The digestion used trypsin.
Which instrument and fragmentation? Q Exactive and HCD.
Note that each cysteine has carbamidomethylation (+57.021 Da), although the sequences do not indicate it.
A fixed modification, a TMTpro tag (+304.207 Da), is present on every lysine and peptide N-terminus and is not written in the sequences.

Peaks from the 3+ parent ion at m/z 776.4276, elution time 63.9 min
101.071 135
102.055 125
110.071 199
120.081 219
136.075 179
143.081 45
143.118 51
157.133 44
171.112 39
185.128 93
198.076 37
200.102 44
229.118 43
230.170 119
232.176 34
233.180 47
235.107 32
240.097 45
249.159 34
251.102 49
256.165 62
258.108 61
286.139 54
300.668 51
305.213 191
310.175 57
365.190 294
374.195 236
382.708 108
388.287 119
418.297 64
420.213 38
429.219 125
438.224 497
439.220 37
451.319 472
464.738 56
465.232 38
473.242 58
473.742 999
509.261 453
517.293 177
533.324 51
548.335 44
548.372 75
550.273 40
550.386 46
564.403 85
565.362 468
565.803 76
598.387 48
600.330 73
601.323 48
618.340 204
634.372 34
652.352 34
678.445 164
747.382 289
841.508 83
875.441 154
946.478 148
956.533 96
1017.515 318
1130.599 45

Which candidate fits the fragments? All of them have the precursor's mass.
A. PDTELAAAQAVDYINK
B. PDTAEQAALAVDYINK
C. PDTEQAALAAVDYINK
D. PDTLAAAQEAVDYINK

C fits best.

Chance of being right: 0.99
Fragment matches: y1 at 451.319, y2 at 565.362, y3 at 678.445, y4 at 841.508, y5 at 956.533, b2 at 517.293, b3 at 618.340, b4 at 747.382, b5 at 875.441, b6 at 946.478, b7 at 1017.515, b8 at 1130.599, y2-NH3 at 548.335, b3-H2O at 600.330, int(AAL) at 256.165, int(AVD) at 286.139, immonium Q at 101.071, immonium E at 102.055, immonium Y at 136.075, tag ion at 305.213